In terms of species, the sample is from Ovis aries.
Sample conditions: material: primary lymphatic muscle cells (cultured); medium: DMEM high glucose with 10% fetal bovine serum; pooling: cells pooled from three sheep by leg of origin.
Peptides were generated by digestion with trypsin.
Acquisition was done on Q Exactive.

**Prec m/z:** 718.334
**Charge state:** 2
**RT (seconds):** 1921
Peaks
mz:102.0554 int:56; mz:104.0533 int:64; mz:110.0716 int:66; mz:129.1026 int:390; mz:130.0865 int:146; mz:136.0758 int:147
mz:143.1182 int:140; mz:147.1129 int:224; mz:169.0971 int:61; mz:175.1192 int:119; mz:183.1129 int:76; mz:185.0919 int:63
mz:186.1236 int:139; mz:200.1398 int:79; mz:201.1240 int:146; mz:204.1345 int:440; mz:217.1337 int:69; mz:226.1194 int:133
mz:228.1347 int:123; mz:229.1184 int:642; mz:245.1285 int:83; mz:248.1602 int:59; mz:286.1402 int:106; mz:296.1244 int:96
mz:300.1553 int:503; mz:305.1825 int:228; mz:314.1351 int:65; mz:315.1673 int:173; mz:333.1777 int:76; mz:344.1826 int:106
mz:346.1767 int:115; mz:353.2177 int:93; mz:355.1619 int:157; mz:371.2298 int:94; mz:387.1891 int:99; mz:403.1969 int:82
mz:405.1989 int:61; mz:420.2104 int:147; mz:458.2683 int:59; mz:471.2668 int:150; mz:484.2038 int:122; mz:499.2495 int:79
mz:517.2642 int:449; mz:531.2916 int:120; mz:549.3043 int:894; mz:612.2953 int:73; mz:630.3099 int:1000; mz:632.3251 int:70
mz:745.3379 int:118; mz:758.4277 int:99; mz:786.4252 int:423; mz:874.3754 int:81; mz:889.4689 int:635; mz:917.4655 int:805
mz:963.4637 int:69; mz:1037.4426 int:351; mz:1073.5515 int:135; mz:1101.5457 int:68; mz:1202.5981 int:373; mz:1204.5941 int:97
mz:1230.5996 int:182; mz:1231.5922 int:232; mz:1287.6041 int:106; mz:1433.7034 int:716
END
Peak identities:
- 630.3099: y5+
- 229.1184: b2+
- 300.1553: b3+
- 129.1026: y1-H2O+
- 1037.4426: y8+
- 147.1129: y1+
- 355.1619: PQE internal
- 136.0758: Y immonium
- 130.0865: y1-NH3+
- 201.1240: a2+
- 484.2038: PQEE internal
- 745.3379: y6+
- 286.1402: DAV internal
- 387.1891: y3-H2O+
- 874.3754: y7+
- 612.2953: y5-H2O+
- 405.1989: y3+
- 102.0554: E immonium
Proposed peptide: IDAVYEDPQEEK (99%)
Calculated monoisotopic mass: 1434.6515 Da
Intensity explained: 34%
Probably mixed in: LSNRPAFMPSEGK (2+, m/z 717.36): y2+ 204.1345, b3+ 315.1673, y3+ 333.1777, y4+ 420.2104, b4+ 471.2668, y5+ 517.2642, b7+ 786.4252, b8+ 917.4655, y9+ 963.4637, b10+ 1101.5457, b11+ 1230.5996